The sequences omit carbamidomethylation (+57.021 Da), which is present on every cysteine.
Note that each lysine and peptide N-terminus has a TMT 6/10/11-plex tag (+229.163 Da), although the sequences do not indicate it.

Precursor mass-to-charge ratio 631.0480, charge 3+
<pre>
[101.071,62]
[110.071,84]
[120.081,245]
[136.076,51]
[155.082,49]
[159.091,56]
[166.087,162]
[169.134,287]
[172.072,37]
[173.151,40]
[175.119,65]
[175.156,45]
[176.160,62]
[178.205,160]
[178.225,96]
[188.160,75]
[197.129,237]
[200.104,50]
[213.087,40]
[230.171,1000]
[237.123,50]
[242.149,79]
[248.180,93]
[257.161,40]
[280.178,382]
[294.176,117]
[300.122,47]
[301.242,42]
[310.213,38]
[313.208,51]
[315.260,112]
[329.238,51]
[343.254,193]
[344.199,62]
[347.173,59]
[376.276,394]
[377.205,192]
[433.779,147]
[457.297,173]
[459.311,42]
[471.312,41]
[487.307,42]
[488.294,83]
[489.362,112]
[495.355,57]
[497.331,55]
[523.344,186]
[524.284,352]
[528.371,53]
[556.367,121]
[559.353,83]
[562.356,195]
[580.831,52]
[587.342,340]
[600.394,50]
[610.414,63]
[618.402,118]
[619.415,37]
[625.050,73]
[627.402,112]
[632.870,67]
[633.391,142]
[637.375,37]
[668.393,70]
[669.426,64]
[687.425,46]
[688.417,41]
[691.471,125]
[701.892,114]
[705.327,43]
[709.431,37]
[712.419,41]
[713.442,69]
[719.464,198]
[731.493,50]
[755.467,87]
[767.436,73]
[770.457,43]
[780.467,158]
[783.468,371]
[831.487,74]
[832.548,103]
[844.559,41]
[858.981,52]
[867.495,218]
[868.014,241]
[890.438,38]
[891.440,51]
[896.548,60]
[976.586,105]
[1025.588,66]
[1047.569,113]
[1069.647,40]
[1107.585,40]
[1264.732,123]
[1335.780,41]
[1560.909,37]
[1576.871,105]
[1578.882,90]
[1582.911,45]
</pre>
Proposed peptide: LNVAPVSDIIEIK and a sodium ion in place of a proton (+21.982 Da), position not fixed by the fragments
Confidence: 0.90
Close rivals: n/a
Source protein: Electron transfer flavoprotein subunit alpha, mitochondrial (Etfa, Q99LC5); Position in protein: 127-139; Protein's organism: Mus musculus
Explained peaks: 230.171 cleaved tag; 376.276 y(1); 343.254 b(1); 457.297 b(2); 1264.732 y(9); 556.367 b(3); 618.402 y(3); 1047.569 b(8); 489.362 y(2); 627.402 b(4); 315.260 a(1); 625.050 parent-H2O(3+); 668.393 y(10)(2+); 632.870 y(9)(2+); 528.371 a(3); 600.394 y(3)-H2O; 731.493 y(4); 1335.780 y(10)

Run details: Source species: Mus musculus. The sample: run type: fraction series; material: soleus muscle. The protease used was trypsin. MS/MS on LTQ Orbitrap Elite, fragmentation by HCD.